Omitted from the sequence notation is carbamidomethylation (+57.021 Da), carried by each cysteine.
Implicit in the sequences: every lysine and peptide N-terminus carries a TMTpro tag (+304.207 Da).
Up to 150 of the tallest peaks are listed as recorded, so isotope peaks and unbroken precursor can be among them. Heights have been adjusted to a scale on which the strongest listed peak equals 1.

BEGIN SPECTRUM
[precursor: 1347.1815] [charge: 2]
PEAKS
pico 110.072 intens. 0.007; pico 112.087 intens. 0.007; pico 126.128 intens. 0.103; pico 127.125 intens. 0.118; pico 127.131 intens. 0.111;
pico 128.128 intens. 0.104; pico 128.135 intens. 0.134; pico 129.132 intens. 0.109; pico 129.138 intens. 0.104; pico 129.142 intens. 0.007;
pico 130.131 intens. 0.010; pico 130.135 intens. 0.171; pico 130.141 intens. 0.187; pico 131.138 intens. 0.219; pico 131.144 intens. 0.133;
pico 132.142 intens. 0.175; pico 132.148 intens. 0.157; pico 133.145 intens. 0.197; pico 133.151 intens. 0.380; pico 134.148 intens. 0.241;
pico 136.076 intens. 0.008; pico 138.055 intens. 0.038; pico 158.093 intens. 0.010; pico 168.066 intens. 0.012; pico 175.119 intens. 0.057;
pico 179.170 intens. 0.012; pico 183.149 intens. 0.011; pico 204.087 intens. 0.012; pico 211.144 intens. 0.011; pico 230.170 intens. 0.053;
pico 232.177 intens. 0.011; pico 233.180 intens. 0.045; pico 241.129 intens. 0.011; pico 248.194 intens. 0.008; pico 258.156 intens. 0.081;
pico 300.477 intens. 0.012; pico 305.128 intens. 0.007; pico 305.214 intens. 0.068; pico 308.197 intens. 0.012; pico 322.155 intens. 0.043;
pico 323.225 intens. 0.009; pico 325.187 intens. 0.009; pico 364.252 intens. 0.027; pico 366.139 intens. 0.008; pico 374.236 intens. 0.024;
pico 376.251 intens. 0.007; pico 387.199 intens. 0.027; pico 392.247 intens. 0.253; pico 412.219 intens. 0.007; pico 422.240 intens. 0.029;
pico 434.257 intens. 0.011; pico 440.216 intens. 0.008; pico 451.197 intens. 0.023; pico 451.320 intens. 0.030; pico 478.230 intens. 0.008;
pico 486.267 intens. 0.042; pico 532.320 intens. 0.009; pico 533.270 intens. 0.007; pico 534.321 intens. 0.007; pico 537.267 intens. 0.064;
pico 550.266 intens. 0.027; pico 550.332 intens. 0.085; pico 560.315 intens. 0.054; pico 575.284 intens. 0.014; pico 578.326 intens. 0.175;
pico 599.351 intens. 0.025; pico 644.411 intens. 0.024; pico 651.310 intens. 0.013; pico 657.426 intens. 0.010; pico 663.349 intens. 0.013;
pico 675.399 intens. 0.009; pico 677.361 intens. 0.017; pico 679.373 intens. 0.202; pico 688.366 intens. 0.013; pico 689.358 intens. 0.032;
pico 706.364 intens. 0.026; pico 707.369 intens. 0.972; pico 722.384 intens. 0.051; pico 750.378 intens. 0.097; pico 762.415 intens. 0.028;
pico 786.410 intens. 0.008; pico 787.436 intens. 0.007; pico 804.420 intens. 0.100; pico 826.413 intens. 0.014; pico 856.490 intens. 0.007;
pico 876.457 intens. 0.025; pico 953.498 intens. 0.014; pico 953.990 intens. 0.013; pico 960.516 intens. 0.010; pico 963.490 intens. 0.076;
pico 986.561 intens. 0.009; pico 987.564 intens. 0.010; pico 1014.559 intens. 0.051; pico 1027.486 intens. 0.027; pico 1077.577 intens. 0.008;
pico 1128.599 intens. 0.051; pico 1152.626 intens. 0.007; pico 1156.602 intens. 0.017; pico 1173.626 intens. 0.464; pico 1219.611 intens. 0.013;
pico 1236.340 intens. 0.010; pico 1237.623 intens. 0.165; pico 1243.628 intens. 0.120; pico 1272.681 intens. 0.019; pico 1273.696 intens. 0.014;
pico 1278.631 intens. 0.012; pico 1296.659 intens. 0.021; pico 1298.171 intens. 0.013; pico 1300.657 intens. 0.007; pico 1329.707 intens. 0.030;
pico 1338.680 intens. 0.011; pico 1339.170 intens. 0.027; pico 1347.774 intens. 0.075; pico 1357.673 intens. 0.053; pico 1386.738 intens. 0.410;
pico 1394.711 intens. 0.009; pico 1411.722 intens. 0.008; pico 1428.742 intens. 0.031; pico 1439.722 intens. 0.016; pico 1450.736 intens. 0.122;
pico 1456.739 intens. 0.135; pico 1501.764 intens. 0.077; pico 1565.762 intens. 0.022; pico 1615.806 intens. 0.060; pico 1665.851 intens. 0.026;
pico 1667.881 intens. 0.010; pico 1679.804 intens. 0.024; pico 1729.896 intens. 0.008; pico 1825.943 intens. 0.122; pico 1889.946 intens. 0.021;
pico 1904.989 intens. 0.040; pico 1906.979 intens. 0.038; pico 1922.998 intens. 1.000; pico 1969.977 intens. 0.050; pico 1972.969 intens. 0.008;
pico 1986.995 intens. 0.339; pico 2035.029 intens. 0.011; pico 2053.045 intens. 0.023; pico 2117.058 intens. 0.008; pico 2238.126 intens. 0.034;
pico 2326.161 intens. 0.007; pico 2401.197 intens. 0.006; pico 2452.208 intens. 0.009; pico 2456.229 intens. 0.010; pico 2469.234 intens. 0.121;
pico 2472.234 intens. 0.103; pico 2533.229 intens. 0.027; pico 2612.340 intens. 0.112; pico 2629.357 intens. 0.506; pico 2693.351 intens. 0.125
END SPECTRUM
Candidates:
- SWEPPLNDGGVPISNYIVEM(ox)R	99%
Mods: oxidation on M20
Chemical formula: C114[13C]7H186N28[15N]2O37S
Calculated mass: 2692.3491 Da
Bonds covered: 17 of 20
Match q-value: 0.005
Measured neutral mass: 2692.348 Da
Residues the ladder does not order: P5-L6, P12-I13, S14-N15
Peaks accounted for:
immonium R-NH3	112.087
tag reporter	126.128
tag reporter	127.125
tag reporter	127.131
tag reporter	128.128
tag reporter	128.135
tag reporter	129.132
tag reporter	129.138
tag reporter	129.142
tag reporter	130.131
tag reporter	130.135
tag reporter	130.141
tag reporter	131.138
tag reporter	131.144
tag reporter	132.142
tag reporter	132.148
tag reporter	133.145
tag reporter	133.151
tag reporter	134.148
immonium Y	136.076
y(1)-NH3+	158.093
y(1)+	175.119
int PL-CO	183.149
int PL	211.144
y(2)-CH4SO+	258.156
y(2)-NH3+	305.128
whole tag	305.214
int PPL	308.197
y(2)+	322.155
int PLN	325.187
a(1)+	364.252
y(3)-CH4SO+	387.199
b(1)+	392.247
int PISN	412.219
int PPLN	422.240
int PLND	440.216
y(3)+	451.197
int ISNY	478.230
y(4)-CH4SO+	486.267
int PPLND	537.267
y(4)+	550.266
a(2)+	550.332
b(2)-H2O+	560.315
int PISNY	575.284
b(2)+	578.326
y(5)-CH4SO+	599.351
y(5)+	663.349
a(3)+	679.373
int PISNYI	688.366
b(3)-H2O+	689.358
b(3)+	707.369
y(6)-CH4SO+	762.415
b(4)-H2O+	786.410
b(4)+	804.420
y(6)+	826.413
y(7)-CH4SO+	876.457
y(8)-CH4SO+	963.490
a(6)+	986.561
a(6)+ M+1	987.564
b(6)+	1014.559
y(8)+	1027.486
b(7)+	1128.599
y(10)-CH4SO+	1173.626
y(10)-H2O+	1219.611
y(10)+	1237.623
b(8)+	1243.628
y(11)-CH4SO+	1272.681
y(11)-CH4SO+ M+1	1273.696
b(9)+	1300.657
y(12)-CH4SO+	1329.707
prec-NH3++	1338.680
prec-NH3++ M+1	1339.170
b(10)+	1357.673
y(13)-CH4SO+	1386.738
a(11)+	1428.742
b(11)-NH3+	1439.722
y(13)+	1450.736
b(11)+	1456.739
y(14)-CH4SO+	1501.764
y(14)+	1565.762
y(15)-CH4SO+	1615.806
y(15)+	1679.804
y(17)-CH4SO+	1825.943
y(17)+	1889.946
y(18)-CH4SO+	1922.998
y(18)-NH3+	1969.977
y(18)+	1986.995
y(20)-CH4SO+	2238.126
prec+	2693.351

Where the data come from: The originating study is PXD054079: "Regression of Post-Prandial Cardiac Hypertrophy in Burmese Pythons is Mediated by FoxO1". The sample was obtained from Python bivittatus. Conditions of this sample: material: heart ventricle tissue; mixed: pooled feeding timepoints (TMT multiplex). Proteins were subjected to digestion with trypsin. Instrument | Q Exactive HF-X. Processing: isotope clusters collapsed and converted to charge 1; other peaks left as measured.